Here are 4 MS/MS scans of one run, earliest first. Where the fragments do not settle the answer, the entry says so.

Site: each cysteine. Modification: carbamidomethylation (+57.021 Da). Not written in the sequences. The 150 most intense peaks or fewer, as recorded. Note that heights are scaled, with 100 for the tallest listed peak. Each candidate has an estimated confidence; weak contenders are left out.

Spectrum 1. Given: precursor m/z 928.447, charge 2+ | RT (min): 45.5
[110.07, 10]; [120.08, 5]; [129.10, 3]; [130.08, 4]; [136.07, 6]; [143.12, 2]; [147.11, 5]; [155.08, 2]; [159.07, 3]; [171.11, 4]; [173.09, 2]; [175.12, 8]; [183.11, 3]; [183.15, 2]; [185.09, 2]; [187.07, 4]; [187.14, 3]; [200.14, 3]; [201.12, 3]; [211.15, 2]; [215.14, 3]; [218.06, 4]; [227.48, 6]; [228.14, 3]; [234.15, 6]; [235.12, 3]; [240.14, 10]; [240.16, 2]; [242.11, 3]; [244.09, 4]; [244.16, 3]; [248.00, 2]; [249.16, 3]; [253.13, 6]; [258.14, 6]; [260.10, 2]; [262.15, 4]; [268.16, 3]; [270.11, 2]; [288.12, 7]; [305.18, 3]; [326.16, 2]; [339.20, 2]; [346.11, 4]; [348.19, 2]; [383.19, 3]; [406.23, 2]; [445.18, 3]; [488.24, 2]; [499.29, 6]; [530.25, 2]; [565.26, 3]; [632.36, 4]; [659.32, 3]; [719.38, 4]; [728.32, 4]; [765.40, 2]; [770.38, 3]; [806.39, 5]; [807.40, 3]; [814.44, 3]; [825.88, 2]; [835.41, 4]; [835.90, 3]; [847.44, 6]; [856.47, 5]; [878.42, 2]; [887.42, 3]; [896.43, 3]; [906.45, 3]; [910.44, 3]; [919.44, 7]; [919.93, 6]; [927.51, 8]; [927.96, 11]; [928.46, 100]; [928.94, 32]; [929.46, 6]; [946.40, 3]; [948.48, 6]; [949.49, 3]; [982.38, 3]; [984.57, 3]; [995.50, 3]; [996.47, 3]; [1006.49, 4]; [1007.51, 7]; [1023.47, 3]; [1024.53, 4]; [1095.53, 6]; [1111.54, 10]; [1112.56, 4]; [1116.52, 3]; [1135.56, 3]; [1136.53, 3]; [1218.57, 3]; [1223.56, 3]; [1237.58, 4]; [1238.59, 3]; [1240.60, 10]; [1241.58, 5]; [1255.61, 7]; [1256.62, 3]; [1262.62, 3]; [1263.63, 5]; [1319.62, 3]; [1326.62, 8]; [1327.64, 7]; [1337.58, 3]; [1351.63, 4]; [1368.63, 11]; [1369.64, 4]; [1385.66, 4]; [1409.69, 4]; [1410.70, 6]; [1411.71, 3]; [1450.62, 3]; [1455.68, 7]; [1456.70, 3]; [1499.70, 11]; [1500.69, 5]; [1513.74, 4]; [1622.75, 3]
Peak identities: no ion series assigned
Possible sequences: not identified

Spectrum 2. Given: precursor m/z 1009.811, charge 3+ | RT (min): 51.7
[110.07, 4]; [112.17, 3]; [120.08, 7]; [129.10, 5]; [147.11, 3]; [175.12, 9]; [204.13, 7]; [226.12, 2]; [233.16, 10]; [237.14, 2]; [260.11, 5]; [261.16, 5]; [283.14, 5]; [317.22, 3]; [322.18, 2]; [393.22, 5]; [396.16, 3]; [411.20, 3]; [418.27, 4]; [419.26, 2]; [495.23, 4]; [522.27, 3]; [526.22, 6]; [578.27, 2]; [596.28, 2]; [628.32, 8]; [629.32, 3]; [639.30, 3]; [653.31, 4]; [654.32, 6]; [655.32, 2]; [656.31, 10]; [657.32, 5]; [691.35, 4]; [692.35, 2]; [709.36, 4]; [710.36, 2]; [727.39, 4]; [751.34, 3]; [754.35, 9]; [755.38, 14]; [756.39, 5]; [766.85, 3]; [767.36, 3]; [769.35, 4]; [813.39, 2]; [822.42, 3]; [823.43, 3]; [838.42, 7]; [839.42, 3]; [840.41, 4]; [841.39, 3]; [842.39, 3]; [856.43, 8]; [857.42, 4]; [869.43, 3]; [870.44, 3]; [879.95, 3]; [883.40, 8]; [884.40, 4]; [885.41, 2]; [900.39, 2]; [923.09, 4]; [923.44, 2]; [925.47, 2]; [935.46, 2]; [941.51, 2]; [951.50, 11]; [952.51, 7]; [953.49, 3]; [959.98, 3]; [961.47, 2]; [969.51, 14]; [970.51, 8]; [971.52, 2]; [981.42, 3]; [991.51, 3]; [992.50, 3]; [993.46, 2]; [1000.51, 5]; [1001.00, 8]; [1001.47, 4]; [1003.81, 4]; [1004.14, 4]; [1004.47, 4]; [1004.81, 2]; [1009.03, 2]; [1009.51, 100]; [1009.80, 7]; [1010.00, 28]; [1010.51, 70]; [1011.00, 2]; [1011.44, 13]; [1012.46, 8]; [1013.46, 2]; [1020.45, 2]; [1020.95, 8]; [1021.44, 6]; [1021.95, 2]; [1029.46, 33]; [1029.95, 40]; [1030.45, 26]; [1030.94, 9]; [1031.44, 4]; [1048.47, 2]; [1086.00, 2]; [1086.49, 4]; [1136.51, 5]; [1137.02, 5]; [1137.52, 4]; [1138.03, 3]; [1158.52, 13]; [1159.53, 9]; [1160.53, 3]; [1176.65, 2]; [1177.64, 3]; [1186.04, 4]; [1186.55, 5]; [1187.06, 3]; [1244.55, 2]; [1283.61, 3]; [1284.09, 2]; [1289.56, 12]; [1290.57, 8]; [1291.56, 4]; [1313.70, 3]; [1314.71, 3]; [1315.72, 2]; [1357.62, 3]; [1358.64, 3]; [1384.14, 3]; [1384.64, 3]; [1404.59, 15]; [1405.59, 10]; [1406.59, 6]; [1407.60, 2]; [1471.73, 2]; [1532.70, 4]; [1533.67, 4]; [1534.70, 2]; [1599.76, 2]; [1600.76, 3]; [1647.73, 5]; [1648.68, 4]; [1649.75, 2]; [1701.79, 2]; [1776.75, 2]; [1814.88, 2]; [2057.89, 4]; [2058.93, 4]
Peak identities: 175.12 y1 | 322.18 y2 | 393.22 y3 | 522.27 y4 | 653.31 y5 | 754.35 y6 | 883.40 y7 | 1011.44 y8 | 1158.52 y9 | 1289.56 y10 | 1404.59 y11 | 1532.70 y12 | 766.85 y12++ | 1647.73 y13 | 2057.89 y17 | 1029.46 y17++ | 1086.00 y18++ | 1136.51 y19++ | 1186.04 y20++ | 261.16 b2 | 656.31 b6 | 755.38 b7 | 856.43 b8 | 969.51 b9 | 869.43 b16++ | 993.46 y8-H2O | 1020.45 y17-H2O++ | 1020.95 y17-NH3++ | 639.30 b6-NH3 | 838.42 b8-H2O | 951.50 b9-H2O | 1244.55 b22-NH3++ | 233.16 a2 | 628.32 a6 | 727.39 a7 | 1003.81 precursor-NH3+++ | 237.14 int. HV | 283.14 int. PGQ | 396.16 int. SNGH | 411.20 int. PGQQ | 526.22 int. PGQQD | 654.32 int. PGQQDK | 110.07 Imm-H | 120.08 Imm-F | 629.32 a6 isotope | 655.32 int. PGQQDK isotope | 657.32 b6 isotope | 857.42 b8 isotope | 884.40 y7 isotope | 885.41 y7 2nd isotope | 952.51 b9-H2O isotope | 970.51 b9 isotope | 971.52 b9 2nd isotope | 1004.14 precursor-NH3+++ isotope | 1004.47 precursor-NH3+++ 2nd isotope | 1004.81 precursor-NH3+++ 3rd isotope | 1021.44 y17-NH3++ isotope | 1021.95 y17-NH3++ 2nd isotope | 1029.95 y17++ isotope | 1030.45 y17++ 2nd isotope | 1030.94 y17++ 3rd isotope | 1159.53 y9 isotope | 1160.53 y9 2nd isotope | 1186.55 y20++ isotope | 1187.06 y20++ 2nd isotope | 1290.57 y10 isotope | 1291.56 y10 2nd isotope | 1405.59 y11 isotope | 1406.59 y11 2nd isotope | 1407.60 y11 3rd isotope
Possible sequences:
#1 FLSNGHVTIPGQQDKDMFQETMEAFR as its M+1 isotope | 90%
Chemical formula: C132H200N36O42S2
Residues the ladder does not order: F1-L2, S3-H6, P10-Q13

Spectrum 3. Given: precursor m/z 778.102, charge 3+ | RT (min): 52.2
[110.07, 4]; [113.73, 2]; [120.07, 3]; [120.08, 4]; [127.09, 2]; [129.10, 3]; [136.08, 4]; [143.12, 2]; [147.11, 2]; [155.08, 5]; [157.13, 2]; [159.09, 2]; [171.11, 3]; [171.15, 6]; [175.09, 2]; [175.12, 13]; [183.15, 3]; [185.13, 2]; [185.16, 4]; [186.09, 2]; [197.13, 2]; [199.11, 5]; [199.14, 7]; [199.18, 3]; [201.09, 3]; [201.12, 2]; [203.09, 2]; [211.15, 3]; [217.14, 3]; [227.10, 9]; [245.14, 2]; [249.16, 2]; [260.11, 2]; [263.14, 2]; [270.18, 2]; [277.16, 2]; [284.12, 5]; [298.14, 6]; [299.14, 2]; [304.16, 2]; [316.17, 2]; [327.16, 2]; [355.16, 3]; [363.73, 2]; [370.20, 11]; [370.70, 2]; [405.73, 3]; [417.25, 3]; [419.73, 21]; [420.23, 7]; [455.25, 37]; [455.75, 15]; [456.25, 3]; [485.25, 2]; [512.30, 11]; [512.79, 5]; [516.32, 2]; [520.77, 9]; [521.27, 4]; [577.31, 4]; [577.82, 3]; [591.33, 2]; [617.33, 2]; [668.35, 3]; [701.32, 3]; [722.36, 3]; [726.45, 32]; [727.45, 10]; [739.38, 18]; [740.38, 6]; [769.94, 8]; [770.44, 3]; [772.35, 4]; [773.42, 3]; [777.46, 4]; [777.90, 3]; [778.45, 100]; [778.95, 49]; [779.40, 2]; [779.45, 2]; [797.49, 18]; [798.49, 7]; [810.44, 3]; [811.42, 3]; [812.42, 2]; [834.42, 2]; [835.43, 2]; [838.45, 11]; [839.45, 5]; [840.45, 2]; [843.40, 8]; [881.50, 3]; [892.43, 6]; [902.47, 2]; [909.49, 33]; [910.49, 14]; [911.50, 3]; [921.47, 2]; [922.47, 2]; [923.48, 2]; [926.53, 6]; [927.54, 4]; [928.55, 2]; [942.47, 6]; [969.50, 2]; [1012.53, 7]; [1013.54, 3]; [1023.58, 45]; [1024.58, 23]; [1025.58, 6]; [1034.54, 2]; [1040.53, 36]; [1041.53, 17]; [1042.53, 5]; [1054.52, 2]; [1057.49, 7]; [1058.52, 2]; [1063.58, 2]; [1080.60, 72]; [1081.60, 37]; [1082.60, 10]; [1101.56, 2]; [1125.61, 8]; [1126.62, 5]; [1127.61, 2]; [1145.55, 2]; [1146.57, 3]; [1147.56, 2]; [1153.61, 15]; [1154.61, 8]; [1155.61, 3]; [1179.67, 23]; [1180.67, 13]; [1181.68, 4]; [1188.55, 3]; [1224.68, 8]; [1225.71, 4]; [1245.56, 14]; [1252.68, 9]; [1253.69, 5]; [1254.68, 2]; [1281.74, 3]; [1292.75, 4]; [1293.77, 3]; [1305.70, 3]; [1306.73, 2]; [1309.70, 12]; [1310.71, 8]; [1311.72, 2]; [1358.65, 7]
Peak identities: 175.12 y1 | 304.16 y2 | 417.25 y3 | 516.32 y4 | 726.45 y6 | 363.73 y6++ | 797.49 y7 | 926.53 y8 | 1023.58 y9 | 512.30 y9++ | 1080.60 y10 | 1179.67 y11 | 1292.75 y12 | 668.35 b8 | 739.38 b9 | 370.20 b9++ | 838.45 b10 | 419.73 b10++ | 909.49 b11 | 455.25 b11++ | 1040.53 b12 | 520.77 b12++ | 1153.61 b13 | 577.31 b13++ | 1252.68 b14 | 1309.70 b15 | 1063.58 y10-NH3 | 722.36 b9-NH3 | 881.50 a11 | 1012.53 a12 | 1125.61 a13 | 1224.68 a14 | 127.09 int. GP-CO | 143.12 int. AV-CO | 155.08 int. GP | 171.11 int. AV | 175.09 int. AM-CO | 186.09 int. GGA | 199.11 int. PT | 201.09 int. EA | 203.09 int. AM | 227.10 int. PE | 284.12 int. GPE | 298.14 int. PEA | 316.17 int. AML | 355.16 int. GPEA | 370.70 b9++ isotope | 420.23 b10++ isotope | 455.75 b11++ isotope | 456.25 b11++ 2nd isotope | 512.79 y9++ isotope | 521.27 b12++ isotope | 577.82 b13++ isotope | 727.45 y6 isotope | 740.38 b9 isotope | 798.49 y7 isotope | 839.45 b10 isotope | 910.49 b11 isotope | 911.50 b11 2nd isotope | 927.54 y8 isotope | 928.55 y8 2nd isotope | 1013.54 a12 isotope | 1024.58 y9 isotope | 1025.58 y9 2nd isotope | 1041.53 b12 isotope | 1042.53 b12 2nd isotope | 1081.60 y10 isotope | 1082.60 y10 2nd isotope | 1126.62 a13 isotope | 1154.61 b13 isotope | 1155.61 b13 2nd isotope | 1180.67 y11 isotope | 1181.68 y11 2nd isotope | 1253.69 b14 isotope | 1310.71 b15 isotope | 1311.72 b15 2nd isotope
Possible sequences:
#1 ARPTGGAGAVAMLVGPEAPLVLER | 99%
Chemical formula: C102H174N30O30S
Residues the ladder does not order: A1-G8, P19-L20

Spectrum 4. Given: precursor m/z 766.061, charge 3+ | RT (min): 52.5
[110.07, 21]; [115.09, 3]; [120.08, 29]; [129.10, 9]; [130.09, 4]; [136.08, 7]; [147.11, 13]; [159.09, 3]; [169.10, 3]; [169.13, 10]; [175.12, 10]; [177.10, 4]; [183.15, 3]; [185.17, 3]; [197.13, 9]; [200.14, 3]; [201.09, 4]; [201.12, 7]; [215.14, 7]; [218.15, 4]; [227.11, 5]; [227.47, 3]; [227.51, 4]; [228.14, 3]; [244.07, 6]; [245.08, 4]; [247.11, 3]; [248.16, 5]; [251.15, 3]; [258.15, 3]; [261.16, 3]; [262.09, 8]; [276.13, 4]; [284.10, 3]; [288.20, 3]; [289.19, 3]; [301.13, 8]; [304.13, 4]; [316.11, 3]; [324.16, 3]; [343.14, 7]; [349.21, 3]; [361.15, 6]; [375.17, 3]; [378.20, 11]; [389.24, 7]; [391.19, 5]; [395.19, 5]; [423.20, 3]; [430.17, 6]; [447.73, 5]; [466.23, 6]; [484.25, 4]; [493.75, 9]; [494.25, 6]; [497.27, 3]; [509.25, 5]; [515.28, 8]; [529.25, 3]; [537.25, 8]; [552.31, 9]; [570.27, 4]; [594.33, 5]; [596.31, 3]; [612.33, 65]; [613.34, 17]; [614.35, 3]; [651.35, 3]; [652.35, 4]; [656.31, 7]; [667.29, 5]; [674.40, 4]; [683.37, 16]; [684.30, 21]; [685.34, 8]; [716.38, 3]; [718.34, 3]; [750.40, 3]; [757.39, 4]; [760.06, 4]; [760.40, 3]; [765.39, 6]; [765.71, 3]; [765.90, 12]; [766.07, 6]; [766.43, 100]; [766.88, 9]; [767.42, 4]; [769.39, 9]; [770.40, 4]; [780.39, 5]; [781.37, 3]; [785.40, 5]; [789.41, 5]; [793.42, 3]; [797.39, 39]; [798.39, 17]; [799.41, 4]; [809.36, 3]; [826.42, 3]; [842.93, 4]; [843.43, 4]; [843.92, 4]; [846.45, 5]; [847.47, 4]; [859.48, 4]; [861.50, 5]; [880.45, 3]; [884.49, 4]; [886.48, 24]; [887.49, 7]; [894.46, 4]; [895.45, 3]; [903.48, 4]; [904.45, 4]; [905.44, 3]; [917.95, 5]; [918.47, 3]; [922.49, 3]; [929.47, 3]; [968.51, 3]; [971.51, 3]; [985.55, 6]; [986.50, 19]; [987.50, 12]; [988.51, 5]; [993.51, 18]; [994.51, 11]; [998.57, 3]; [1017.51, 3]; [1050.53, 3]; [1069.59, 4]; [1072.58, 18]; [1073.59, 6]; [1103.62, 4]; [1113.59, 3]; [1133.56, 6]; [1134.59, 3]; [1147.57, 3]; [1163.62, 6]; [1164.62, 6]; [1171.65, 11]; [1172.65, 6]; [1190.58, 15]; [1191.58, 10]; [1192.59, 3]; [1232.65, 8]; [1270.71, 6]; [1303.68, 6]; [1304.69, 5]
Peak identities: 147.11 y1 | 218.15 y2 | 289.19 y3 | 515.28 y5 | 258.15 y5++ | 612.33 y6 | 683.37 y7 | 929.47 y9 | 986.50 y10 | 493.75 y10++ | 1133.56 y11 | 1190.58 y12 | 1303.68 y13 | 750.40 y15++ | 228.14 b2 | 537.25 b5 | 684.30 b6 | 797.39 b7 | 894.46 b8 | 447.73 b8++ | 993.51 b9 | 497.27 b9++ | 1163.62 b11 | 842.93 b16++ | 129.10 y1-H2O | 130.09 y1-NH3 | 201.12 y2-NH3 | 594.33 y6-H2O | 968.51 y19-H2O++ | 667.29 b6-NH3 | 200.14 a2 | 760.06 precursor-H2O+++ | 169.10 int. AP | 169.13 int. PV-CO | 197.13 int. PV | 201.09 int. EA | 261.16 int. FI | 304.13 int. GT(-18.01)Y | 375.17 int. GT(-18.01)YA | 395.19 int. APPE | 466.23 int. PPEAA | 110.07 Imm-H | 120.08 Imm-F | 136.08 Imm-Y | 494.25 y10++ isotope | 613.34 y6 isotope | 760.40 precursor-H2O+++ isotope | 798.39 b7 isotope | 843.43 b16++ isotope | 843.92 b16++ 2nd isotope | 987.50 y10 isotope | 988.51 y10 2nd isotope | 994.51 b9 isotope | 1164.62 b11 isotope | 1191.58 y12 isotope | 1192.59 y12 2nd isotope | 1304.69 y13 isotope
Possible sequences:
#1 LNDGHFIPVLGFGT(-18.01)YAPPEAAK | 85%
Chemical formula: C109H158N26O29
Residues the ladder does not order: L1-N2, D3-H5, T14-Y15, P18-E19

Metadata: The biological source of the sample is Bos taurus. The sample: strain: Holstein; material: rumen epithelium. The protease used was trypsin. Run on Q Exactive HF, fragmented with HCD.